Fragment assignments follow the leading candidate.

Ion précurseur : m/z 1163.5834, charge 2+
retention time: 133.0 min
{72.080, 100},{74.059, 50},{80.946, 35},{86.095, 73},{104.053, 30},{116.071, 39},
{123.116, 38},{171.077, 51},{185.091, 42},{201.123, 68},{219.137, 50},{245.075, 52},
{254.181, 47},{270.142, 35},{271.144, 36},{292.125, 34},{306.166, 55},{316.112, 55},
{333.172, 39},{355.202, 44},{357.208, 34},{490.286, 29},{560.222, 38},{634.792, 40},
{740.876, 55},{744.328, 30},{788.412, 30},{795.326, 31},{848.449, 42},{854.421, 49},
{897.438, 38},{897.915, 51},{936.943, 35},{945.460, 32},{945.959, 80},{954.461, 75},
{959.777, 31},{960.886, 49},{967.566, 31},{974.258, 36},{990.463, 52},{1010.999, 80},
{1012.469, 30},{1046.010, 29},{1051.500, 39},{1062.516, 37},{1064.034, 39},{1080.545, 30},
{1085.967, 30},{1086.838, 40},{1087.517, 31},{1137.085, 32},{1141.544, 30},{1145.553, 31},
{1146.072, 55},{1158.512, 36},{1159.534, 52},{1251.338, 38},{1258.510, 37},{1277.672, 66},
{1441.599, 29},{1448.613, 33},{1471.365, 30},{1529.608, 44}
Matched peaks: imm V = 72.080; imm T = 74.059; imm L/I = 86.095; b(2)+ = 201.123; y(2)+ = 219.137; y(3)+ = 306.166; int. DEA = 316.112; b(4)+ = 357.208; y(5)+ = 490.286; b(16)++ = 854.421; b(18)-H2O++ = 945.460; b(18)++ = 954.461; b(19)++ = 1010.999; b(10)+ = 1051.500; b(12)+ = 1277.672
Leading candidate: LSVGVEHVDDLISDLDEALSTV, probability 0.90
PTMs: none | Precursor mass error: -2.8 ppm | Bonds covered: 9 of 21 | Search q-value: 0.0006 | Protein match: Cystathionine gamma-synthase (metB2, I3R8P3) | Location: 380-401 | Measured neutral mass: 2325.152 Da

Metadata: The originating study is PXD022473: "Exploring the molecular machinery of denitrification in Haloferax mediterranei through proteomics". Sample organism: Haloferax mediterranei ATCC 33500. The sample: strain: R-4 (ATCC 33500); material: membrane fraction (detergent micelles); genotype: wild type; treatment: anaerobic with 50 mM nitrate (denitrifying); time: 6 days anaerobic incubation; medium: 20% salt water with 0.5% yeast extract; extract: Triton X-100 solubilised membrane proteins; method: reversed-phase peptide LC, positive ESI QTOF, Auto MS/MS. Proteins were proteolysed with trypsin. Fragment ions were generated by CID.